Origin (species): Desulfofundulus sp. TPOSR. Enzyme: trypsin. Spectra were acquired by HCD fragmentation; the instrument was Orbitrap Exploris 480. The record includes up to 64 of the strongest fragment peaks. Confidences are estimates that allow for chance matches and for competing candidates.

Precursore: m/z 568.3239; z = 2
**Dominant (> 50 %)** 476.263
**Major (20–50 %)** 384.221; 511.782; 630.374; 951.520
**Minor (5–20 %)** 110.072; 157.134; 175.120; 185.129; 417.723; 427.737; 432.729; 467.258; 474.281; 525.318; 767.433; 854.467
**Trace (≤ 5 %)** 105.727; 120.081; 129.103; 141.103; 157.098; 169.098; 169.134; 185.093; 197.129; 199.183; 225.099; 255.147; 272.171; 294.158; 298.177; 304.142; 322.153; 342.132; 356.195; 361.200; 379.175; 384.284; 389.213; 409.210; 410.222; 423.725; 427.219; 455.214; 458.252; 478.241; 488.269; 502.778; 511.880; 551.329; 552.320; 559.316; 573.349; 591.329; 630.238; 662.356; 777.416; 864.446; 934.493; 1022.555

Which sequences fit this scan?
IAPSHGVIWR
P(correct): 0.99

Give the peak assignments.
476.263 is y8²⁺, 384.221 is y6²⁺, 630.374 is y5, 951.520 is y8, 511.782 is y9²⁺, 854.467 is y7, 427.737 is y7²⁺, 767.433 is y6, 110.072 is immonium H, 157.134 is a2, 467.258 is y8-H2O²⁺, 185.129 is b2, 175.120 is y1, 474.281 is y3, 573.349 is y4, 185.093 is int PS, 157.098 is int GV, 304.142 is int PSH-H2O, 129.103 is int GV-CO, 361.200 is y2, 1022.555 is y9, 225.099 is int SH, 322.153 is int PSH, 169.098 is int AP, 591.329 is int PSHGVI, 559.316 is precursor-H2O²⁺, 478.241 is int PSHGV, 141.103 is int AP-CO, 379.175 is int PSHG, 502.778 is y9-H2O²⁺, 294.158 is int HGV, 934.493 is y8-NH3, 488.269 is b5-H2O

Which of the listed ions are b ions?
b2.